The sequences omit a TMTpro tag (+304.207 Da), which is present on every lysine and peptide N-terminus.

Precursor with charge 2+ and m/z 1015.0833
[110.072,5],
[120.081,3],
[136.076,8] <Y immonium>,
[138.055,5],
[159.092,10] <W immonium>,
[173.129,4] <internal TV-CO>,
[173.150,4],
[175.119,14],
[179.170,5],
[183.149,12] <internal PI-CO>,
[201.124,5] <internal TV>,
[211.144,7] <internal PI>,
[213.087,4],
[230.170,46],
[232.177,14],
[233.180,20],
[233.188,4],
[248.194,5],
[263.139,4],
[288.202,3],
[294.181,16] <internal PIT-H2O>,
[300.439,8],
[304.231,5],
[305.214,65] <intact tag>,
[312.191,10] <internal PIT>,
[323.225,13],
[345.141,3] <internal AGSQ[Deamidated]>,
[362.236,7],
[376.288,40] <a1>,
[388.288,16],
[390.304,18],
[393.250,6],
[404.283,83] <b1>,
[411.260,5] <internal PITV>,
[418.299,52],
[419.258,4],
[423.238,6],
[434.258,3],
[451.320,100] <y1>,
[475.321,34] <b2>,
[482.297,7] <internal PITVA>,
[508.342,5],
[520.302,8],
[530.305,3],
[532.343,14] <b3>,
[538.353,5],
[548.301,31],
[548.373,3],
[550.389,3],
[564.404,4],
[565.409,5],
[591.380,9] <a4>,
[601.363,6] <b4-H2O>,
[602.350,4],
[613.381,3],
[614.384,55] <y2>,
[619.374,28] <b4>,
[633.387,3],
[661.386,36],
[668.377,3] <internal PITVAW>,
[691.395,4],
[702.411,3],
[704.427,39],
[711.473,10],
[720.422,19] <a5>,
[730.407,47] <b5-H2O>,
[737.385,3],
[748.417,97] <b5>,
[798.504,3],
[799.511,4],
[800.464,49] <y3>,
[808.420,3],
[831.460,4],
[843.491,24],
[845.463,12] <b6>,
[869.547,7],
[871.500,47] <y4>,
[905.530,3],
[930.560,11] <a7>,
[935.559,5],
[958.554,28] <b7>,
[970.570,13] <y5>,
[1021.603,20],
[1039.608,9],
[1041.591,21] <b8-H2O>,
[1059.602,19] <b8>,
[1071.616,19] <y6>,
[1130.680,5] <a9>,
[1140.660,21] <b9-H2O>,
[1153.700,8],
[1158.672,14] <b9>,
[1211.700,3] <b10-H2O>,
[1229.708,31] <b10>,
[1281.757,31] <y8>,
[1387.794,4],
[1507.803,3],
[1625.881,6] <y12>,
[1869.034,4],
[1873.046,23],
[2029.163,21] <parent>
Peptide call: VAGSQ[Deamidated]PITVAWYK (99%)
Elemental formula: C83[13C]14H151N17[15N]4O25
Calculated mass: 2028.1541 Da
Backbone bonds with an ion: 12 of 12
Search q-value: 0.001
Protein: Titin (TTN, Q8WZ42)
Location: 9200-9212
Species: Homo sapiens
Measured neutral mass: 2028.152 Da

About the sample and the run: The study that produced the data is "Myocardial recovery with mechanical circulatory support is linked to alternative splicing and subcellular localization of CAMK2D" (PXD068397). The specimen is from Homo sapiens. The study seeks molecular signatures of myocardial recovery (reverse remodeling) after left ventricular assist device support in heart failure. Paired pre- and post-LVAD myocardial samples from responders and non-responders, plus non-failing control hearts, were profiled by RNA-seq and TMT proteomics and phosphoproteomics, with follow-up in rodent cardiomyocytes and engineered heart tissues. Digestion protease: trypsin. Instrument = Q Exactive HF-X. These are deconvoluted peaks, so an ion of higher charge, the precursor included, can appear at its 1+ m/z.